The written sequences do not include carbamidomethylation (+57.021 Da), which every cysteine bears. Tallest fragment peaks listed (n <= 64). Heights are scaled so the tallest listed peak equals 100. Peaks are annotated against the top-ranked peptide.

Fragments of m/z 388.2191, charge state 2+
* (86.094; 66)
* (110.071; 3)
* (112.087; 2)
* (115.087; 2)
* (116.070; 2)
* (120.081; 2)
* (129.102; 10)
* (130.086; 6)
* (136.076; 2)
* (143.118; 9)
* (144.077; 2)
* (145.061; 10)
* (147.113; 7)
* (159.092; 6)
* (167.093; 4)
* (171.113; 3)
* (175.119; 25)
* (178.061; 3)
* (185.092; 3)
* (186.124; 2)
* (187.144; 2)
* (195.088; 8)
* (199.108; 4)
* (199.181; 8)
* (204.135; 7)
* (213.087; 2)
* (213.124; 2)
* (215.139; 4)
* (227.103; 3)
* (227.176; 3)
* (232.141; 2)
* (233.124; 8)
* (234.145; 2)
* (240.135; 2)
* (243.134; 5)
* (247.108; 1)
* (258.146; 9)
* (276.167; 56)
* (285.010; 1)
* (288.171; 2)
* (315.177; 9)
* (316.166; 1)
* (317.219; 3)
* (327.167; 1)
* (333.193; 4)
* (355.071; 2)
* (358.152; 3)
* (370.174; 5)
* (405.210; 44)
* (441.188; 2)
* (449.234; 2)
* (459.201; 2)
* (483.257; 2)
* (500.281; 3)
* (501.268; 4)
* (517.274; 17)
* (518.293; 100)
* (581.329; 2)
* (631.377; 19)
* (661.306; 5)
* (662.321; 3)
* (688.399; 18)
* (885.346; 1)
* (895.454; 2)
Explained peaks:
- 175.119: y1 +R
- 276.167: y2 +T
- 405.210: y3 +E
- 518.293: y4 +L
- 631.377: y5 +L
- 688.399: y6 +G
- 145.061: b2 +SG
- 258.146: b3 +L
- 500.281: y4-H2O
- 501.268: y4-NH3
- 240.135: b3-H2O
- 143.118: internal GL-CO
- 171.113: internal GL
- 199.181: internal LL-CO
- 215.139: internal LE-CO
- 227.176: internal LL
- 243.134: internal LE
- 112.087: immonium R-NH3
Peptide matches:
* SGLLETR (99%)
Chemical formula: C32H58N10O12
Calculated monoisotopic mass: 774.4236 Da
Explained intensity: 59%
Protein match: Multifunctional fusion protein (g.33760, A0A1B6GJ23)
Another precursor seems to contribute: GHYTIGK [z=2] - y1 147.113, b2 195.088, y2 204.135, y3 317.219, b3 358.152, b4 459.201, y5 581.329

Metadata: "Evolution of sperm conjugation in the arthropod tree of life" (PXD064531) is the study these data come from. Recorded for this sample: organism: Cuerna striata; material: spermatostyles (pooled from several males); extract: SDS-PAGE gel slice, in-gel tryptic digest; fraction: gel slice 2. Proteins were cut into peptides with trypsin. The measurements were made on Orbitrap Fusion Lumos.